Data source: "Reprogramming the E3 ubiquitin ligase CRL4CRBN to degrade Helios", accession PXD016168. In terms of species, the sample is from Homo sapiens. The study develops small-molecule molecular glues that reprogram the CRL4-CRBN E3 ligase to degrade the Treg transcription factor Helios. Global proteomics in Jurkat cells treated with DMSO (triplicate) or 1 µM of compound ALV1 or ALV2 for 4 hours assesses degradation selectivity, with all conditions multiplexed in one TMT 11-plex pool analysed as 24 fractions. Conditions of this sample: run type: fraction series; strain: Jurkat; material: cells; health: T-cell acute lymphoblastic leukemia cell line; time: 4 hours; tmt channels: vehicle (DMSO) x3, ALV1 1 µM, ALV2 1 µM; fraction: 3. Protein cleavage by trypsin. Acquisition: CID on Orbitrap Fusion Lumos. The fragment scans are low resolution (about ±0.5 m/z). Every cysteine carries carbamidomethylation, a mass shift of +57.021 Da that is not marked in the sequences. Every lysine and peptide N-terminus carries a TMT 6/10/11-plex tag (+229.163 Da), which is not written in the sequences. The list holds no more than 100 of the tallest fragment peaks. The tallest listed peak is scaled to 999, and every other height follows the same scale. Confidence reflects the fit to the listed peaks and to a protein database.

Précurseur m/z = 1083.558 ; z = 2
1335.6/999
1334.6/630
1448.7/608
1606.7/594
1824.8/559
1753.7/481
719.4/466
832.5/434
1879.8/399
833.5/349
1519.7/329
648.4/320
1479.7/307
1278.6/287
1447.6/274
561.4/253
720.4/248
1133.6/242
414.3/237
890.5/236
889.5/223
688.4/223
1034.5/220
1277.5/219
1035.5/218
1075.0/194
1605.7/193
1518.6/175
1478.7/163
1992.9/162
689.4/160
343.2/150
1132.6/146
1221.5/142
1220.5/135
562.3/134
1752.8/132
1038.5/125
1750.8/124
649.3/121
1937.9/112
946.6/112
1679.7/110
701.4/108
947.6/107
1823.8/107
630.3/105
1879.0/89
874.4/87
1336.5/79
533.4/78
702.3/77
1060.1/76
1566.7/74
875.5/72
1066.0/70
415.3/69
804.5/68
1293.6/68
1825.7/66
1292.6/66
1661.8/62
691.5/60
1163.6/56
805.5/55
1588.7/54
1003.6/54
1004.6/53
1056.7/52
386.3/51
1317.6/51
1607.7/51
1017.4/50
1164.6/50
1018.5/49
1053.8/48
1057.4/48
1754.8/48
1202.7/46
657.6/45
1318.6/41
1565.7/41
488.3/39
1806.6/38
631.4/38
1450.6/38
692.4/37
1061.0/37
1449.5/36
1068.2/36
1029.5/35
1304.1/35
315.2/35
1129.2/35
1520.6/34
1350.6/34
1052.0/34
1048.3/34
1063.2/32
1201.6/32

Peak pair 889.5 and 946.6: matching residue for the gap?
The separation is 57.1, consistent with glycine (G) at residue mass 57.0.

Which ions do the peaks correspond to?
488.3 is y4, 688.4 is y6, 874.4 is y8, 1034.5 is y9, 1163.6 is y10, 1220.5 is y11, 1277.5 is y12, 1334.6 is y13, 1447.6 is y14, 1518.6 is y15, 1605.7 is y16, 1752.8 is y17, 1823.8 is y18, 343.2 is b1, 414.3 is b2, 561.4 is b3, 648.4 is b4, 719.4 is b5, 832.5 is b6, 889.5 is b7, 946.6 is b8, 1003.6 is b9, 1132.6 is b10, 1292.6 is b11, 1478.7 is b13, 1565.7 is b14, 1879.0 is b17, 1017.4 is y9-NH3, 1202.7 is y11-H2O, 1317.6 is y13-NH3, 1588.7 is y16-NH3, 701.4 is b5-H2O, 1661.8 is b15-NH3, 315.2 is a1, 386.3 is a2, 533.4 is a3, 691.5 is a5, 804.5 is a6, 1450.6 is a13, 630.3 is b4-H2O or y12-H2O++, 415.3 is b2 iso1, 649.3 is b4 iso1, 720.4 is b5 iso1, 1164.6 is y10 iso1, 1318.6 is y13-NH3 iso1

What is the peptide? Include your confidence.
1. LAFSALGGGECGESLAELR, probability 99%

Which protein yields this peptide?
Microtubule cross-linking factor 2 (MTCL2, O94964), residues 495 to 513.

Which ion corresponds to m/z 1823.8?
m/z 1823.8 is y18: the last 18 residues (AFSALGGGECGESLAELR), charge 1+.